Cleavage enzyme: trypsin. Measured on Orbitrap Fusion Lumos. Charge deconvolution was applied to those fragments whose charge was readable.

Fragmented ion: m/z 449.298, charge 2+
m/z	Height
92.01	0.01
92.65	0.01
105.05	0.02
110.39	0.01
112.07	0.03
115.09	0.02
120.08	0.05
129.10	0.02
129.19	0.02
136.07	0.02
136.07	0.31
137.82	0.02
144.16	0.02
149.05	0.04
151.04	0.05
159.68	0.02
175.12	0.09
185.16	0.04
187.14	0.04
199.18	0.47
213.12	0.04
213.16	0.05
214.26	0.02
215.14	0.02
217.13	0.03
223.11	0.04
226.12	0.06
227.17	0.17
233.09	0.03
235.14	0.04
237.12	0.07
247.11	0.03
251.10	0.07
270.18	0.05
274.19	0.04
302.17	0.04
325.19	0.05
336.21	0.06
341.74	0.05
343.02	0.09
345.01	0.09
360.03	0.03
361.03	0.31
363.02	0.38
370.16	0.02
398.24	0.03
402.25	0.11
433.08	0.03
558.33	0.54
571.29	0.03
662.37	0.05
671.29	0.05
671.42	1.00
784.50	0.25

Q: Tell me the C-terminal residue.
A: R (arginine).

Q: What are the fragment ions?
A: 175.12 -> y1, 199.18 -> a2, 227.17 -> b2, 270.18 -> internal-IK(fo), 274.19 -> y2, 336.21 -> y5++, 398.24 -> internal-IK(fo)Q, 402.25 -> y3, 558.33 -> y4, 671.42 -> y5, 784.50 -> y6

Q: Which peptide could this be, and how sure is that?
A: LLIK(fo)QVR, 90%

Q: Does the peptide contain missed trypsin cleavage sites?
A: No, none.